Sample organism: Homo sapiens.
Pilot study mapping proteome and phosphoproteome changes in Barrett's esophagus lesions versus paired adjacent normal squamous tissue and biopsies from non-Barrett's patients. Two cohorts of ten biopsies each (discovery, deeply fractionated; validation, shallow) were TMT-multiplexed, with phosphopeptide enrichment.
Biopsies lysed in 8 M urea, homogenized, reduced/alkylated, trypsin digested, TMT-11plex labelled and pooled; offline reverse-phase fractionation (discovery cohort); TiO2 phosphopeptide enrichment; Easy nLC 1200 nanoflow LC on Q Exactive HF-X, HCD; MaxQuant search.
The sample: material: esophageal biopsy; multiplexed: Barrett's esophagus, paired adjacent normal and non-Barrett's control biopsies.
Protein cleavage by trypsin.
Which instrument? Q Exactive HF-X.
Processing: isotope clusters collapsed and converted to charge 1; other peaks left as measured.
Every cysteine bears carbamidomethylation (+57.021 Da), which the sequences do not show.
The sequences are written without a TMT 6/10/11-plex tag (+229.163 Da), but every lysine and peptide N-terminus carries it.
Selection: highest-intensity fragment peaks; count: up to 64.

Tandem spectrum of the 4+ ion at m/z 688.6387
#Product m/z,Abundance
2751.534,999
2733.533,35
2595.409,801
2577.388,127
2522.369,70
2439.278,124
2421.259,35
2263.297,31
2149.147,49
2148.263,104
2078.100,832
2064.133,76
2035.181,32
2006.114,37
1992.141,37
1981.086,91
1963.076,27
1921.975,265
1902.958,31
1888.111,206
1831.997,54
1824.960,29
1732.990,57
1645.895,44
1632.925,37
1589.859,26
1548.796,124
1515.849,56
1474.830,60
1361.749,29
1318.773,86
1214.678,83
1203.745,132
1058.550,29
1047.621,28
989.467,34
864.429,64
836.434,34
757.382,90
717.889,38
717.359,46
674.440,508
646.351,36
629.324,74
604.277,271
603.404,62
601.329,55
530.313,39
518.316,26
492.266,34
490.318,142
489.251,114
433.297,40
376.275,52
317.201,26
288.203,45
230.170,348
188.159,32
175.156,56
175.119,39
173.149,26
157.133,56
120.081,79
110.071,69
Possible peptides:
* SGDDLFPKDDKGN[Deamidated]AIGGK | confident, 98%
Modified residues: deamidation on N13
Molecular formula: C110[13C]16H203N25[15N]4O38
Calculated mass: 2750.5262 Da
Mass error: -0.2 ppm
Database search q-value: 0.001
Measured neutral mass: 2750.526 Da
Order taken from the database: G2-D3, P7-D9, K11-G12
Ions assigned:
Imm-F 120.081
tag ion 230.170
b1 317.201
y1 376.275
y2 433.297
b3 489.251
y3 490.318
int DKG 530.313
y4 603.404
b4 604.277
y5 674.440
b5 717.359
a6 836.434
b6 864.429
y8 1203.745
y9 1318.773
b10 1548.796
y12 1888.111
b12 1963.076
y13 2035.181
b13 2078.100
y14 2148.263
b14 2149.147
y15 2263.297
parent 2751.534